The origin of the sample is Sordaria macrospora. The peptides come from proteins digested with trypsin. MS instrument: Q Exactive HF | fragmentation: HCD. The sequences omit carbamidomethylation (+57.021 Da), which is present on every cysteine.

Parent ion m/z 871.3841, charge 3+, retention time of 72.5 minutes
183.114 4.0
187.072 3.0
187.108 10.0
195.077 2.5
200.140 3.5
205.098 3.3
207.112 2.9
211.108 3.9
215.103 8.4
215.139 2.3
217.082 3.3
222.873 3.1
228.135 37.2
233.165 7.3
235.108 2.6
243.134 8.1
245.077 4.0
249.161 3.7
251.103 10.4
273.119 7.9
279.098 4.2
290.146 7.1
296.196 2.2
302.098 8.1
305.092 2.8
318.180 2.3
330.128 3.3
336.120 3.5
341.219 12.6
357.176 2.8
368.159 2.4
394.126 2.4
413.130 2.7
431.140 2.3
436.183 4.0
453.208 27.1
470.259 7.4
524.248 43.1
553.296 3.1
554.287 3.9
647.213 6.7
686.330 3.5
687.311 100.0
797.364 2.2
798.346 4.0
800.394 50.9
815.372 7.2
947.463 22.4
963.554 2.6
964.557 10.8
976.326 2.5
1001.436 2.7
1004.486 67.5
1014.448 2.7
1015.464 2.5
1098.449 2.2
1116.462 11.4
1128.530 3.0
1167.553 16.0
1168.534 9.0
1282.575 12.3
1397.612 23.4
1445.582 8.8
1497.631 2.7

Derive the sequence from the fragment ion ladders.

Taking the precursor at m/z 871.3841 with its charge of 3+, we get a neutral mass of 2611.130 Da.

y series, read from the C-terminus, beginning at water plus a proton (19.018):
y2 290.146: +271.128 = maybe D + R; order not shown
y3 453.208: +163.062 = Y
y4 524.248: +71.040 = A
y5 687.311: +163.063 = Y
y6 800.394: +113.083 = L/I
y7 947.463: +147.069 = F
y8 1004.486: +57.023 = G
y9 1167.553: +163.067 = Y
y10 1282.575: +115.022 = D
y11 1397.612: +115.037 = D
Spacing between the final y ion and MH+: 1214.53 = residues left unassigned

Reading from the N-terminal end, the b series starts at a proton (1.007):
b2 228.135: +227.128 = maybe A + R, or L/I + N, or Q + V; order not shown
b3 341.219: +113.084 = L/I
b4 470.259: +129.040 = E
b6 686.330: +216.071 = maybe D + T, or E + S; order not shown
b7 815.372: +129.042 = E
b ion 1001.436: +186.064 = maybe W, or A + D, or E + G; order not shown
b ion 1116.462: +115.026 = D
b ion 1445.582: +329.120 = residues left unassigned

b 1116.462 plus y 1397.612 differs from the neutral mass plus two protons by 99.07 = V

What the steps support is <227.128>LE<216.071>E<186.064>DVDDYGFLYAY<271.128>; they leave the rest open. I and L are not distinguished.

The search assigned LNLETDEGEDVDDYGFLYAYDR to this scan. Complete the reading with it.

227.128 = LN (calculated 227.127)
216.071 = TD (calculated 216.075)
186.064 = GE (calculated 186.064)
271.128 = DR (calculated 271.128)
Total: 2611.124 Da calculated, 2611.130 Da from the precursor.

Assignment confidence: 99%
Matched peaks:
mz,ion
187.072,EG internal
187.108,DV-CO internal
200.140,a2
205.098,GF internal
207.112,YA-CO internal
211.108,b2-NH3
215.103,DV internal
215.139,LE-CO internal
217.082,TD internal
228.135,b2
235.108,YA internal
243.134,LE internal
245.077,DE internal
251.103,DY-CO internal
273.119,y2-NH3
279.098,DY internal
290.146,y2
302.098,DEG internal
318.180,GFL internal
330.128,DVD internal
336.120,DYG internal
341.219,b3
357.176,NLE internal
368.159,YGF internal
394.126,DDY internal
431.140,DEGE internal
436.183,y3-NH3
453.208,y3
470.259,b4
524.248,y4
553.296,b5-H2O
554.287,b5-NH3
686.330,b6
687.311,y5
797.364,b7-H2O
798.346,b7-NH3
800.394,y6
815.372,b7
947.463,y7
1001.436,b9
1004.486,y8
1098.449,b10-H2O
1116.462,b10
1167.553,y9
1282.575,y10
1397.612,y11
1445.582,b13